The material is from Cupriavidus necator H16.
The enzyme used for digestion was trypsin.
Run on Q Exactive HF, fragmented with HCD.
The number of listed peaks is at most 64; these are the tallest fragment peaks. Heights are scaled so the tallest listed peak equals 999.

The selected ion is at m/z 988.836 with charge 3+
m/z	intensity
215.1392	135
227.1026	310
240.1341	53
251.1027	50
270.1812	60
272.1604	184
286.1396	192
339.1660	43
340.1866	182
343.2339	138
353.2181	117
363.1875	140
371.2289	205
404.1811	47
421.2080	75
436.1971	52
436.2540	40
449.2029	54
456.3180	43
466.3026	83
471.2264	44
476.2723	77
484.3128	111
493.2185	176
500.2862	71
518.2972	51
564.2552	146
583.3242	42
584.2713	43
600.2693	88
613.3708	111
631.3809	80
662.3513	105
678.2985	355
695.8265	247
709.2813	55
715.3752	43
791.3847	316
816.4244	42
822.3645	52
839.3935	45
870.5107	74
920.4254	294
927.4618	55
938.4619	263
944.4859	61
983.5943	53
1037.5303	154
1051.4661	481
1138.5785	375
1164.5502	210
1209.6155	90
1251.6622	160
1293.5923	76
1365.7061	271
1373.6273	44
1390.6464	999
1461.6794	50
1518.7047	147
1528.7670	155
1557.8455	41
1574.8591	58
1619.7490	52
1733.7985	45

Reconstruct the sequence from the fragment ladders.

From precursor m/z 988.836 and charge 3+, the neutral mass comes to 2963.486 Da.

Start at 19.018 (water plus a proton) and follow the y series from the C-terminus:
y? 436.1971: +417.1793 = an open gap
y? 493.2185: +57.0214 = G
y? 564.2552: +71.0367 = A
y? 678.2985: +114.0433 = N
y? 791.3847: +113.0862 = L/I
y? 920.4254: +129.0407 = E
y? 1051.4661: +131.0407 = M
y? 1164.5502: +113.0841 = L/I
y? 1293.5923: +129.0421 = E
y? 1390.6464: +97.0541 = P
y? 1461.6794: +71.0330 = A
y? 1518.7047: +57.0253 = G
y? 1619.7490: +101.0443 = T
y? 1733.7985: +114.0495 = N
How far from the last y ion to MH+? 1230.69 = an open gap

b ions in order from the N-terminus, measured from a proton (1.007):
b2 215.1392: +214.1319 = a gap consistent with L/I + T
b3 272.1604: +57.0212 = G
b4 371.2289: +99.0685 = V
b5 484.3128: +113.0839 = L/I
b6 631.3809: +147.0681 = F
b? 870.5107: +239.1298 = an open gap
b? 983.5943: +113.0836 = L/I
b? 1574.8591: +591.2648 = an open gap

From b 983.5943, y 1733.7985 and the neutral mass: 248.11 = a gap consistent with F + T

Putting the steps together: [214.1319 Da]GVLF[239.1298 Da]L[248.11 Da]NTGAPELMELNAG[417.1793 Da]. This is not a full sequence. Leu and Ile weigh the same, so both are written L.

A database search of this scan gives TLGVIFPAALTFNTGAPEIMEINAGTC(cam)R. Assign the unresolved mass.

214.1319 Da is TL, whose residues add up to 214.132.
239.1298 Da is PAA, whose residues add up to 239.127.
248.11 Da is TF, whose residues add up to 248.116.
417.1793 Da is TC(cam)R, whose residues add up to 417.179.
Its calculated mass is 2963.488 Da, and the precursor gives 2963.486.

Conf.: 0.99
Marked peaks: 1390.6464 = y(12); 1051.4661 = y(9); 678.2985 = y(6); 791.3847 = y(7); 227.1026 = internal PE; 920.4254 = y(8); 695.8265 = y(12)++; 1164.5502 = y(10); 371.2289 = b(4); 272.1604 = b(3); 340.1866 = internal PEI; 493.2185 = y(4); 1518.7047 = y(14); 564.2552 = y(5); 343.2339 = a(4); 215.1392 = b(2); 353.2181 = b(4)-H2O; 484.3128 = b(5); 613.3708 = b(6)-H2O; 600.2693 = internal PEIME; 466.3026 = b(5)-H2O; 631.3809 = b(6); 1293.5923 = y(11); 870.5107 = b(9); 270.1812 = internal LGV; 1574.8591 = b(16); 240.1341 = internal PAA; 983.5943 = b(10); 1619.7490 = y(15); 436.1971 = y(3); 1461.6794 = y(13); 1733.7985 = y(16); 471.2264 = internal PEIM; 1373.6273 = y(12)-NH3; 456.3180 = a(5)